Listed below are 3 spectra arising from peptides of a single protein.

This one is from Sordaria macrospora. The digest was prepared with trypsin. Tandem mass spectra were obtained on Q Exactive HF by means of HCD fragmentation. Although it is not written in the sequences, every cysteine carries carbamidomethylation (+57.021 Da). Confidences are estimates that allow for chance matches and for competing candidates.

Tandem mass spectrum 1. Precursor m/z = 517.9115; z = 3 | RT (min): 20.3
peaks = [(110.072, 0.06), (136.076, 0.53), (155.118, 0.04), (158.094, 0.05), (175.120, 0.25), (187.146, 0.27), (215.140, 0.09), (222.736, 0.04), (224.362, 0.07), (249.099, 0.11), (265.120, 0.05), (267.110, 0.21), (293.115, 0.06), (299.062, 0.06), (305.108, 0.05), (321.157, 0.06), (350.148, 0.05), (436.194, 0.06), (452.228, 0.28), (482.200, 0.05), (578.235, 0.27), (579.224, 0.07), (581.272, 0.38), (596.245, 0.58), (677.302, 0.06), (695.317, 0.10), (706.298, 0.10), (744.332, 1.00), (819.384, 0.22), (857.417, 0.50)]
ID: EHTNNVLYENYR
Assignment confidence: high
Other contenders: none in contention
Ion assignments:
- H immonium, 110.072
- Y immonium, 136.076
- y1-NH3, 158.094
- y1, 175.120
- b2-H2O, 249.099
- YE-CO internal, 265.120
- b2, 267.110
- YE internal, 293.115
- y2-NH3, 321.157
- b3-H2O, 350.148
- y3, 452.228
- b4, 482.200
- b5-H2O, 578.235
- b5-NH3, 579.224
- y4, 581.272
- b5, 596.245
- b6-H2O, 677.302
- b6, 695.317
- y5, 744.332
- y6, 857.417

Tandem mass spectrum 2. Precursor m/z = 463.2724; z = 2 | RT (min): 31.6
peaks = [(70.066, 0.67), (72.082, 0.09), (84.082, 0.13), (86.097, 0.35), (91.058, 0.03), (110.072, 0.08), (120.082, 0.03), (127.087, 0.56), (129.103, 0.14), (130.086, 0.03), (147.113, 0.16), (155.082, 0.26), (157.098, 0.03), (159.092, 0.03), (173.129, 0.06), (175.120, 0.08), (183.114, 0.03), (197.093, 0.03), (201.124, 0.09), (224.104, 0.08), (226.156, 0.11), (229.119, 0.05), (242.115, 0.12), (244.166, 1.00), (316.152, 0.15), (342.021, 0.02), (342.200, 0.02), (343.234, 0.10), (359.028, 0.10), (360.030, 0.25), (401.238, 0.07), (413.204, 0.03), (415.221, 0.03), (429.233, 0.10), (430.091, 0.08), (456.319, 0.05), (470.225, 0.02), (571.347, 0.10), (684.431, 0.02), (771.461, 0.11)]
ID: GPSLDIVPK
Assignment confidence: high
Other contenders: none in contention
Ion assignments:
- P immonium, 70.066
- V immonium, 72.082
- K-NH3 immonium, 84.082
- L/I immonium, 86.097
- a2, 127.087
- y1-H2O, 129.103
- y1-NH3, 130.086
- y1, 147.113
- b2, 155.082
- SL-CO internal, 173.129
- SL-H2O internal, 183.114
- SL internal, 201.124
- b3-H2O, 224.104
- y2-H2O, 226.156
- LD internal, 229.119
- b3, 242.115
- y2, 244.166
- SLD internal, 316.152
- LDI internal, 342.200
- y3, 343.234
- PSLD internal, 413.204
- SLDI internal, 429.233
- y4, 456.319
- b5, 470.225
- y5, 571.347
- y6, 684.431
- y7, 771.461

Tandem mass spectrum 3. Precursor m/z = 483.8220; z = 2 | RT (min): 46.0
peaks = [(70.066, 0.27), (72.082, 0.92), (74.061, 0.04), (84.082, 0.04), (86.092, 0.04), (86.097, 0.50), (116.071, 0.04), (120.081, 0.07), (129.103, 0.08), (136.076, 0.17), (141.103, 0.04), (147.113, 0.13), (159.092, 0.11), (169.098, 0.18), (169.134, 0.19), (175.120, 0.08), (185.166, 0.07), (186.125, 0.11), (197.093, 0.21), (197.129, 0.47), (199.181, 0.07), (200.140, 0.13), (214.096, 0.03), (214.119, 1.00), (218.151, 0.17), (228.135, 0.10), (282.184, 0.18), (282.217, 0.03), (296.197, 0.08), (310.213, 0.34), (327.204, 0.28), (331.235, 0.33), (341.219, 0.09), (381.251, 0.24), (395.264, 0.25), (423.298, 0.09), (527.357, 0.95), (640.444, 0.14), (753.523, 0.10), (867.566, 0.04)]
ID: VNLIPVIAK
Assignment confidence: high
Other contenders: none in contention
Ion assignments:
- P immonium, 70.066
- V immonium, 72.082
- K-NH3 immonium, 84.082
- L/I immonium, 86.097
- y1-H2O, 129.103
- y1, 147.113
- PV-CO internal, 169.134
- a2, 186.125
- b2-NH3, 197.093
- PV internal, 197.129
- y2-H2O, 200.140
- b2, 214.119
- y2, 218.151
- NL internal, 228.135
- IPV internal, 310.213
- b3, 327.204
- y3, 331.235
- NLI internal, 341.219
- PVIA internal, 381.251
- LIPV internal, 423.298
- y5, 527.357
- y6, 640.444
- y7, 753.523
- y8, 867.566

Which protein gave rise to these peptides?
Septin-type G domain-containing protein (SMACR_00919, A0A8S8ZRU6).

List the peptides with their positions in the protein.
GPSLDIVPK (116-124), VNLIPVIAK (222-230), EHTNNVLYENYR (337-348).

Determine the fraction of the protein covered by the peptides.
Sequence coverage: 30/457 residues, 7%.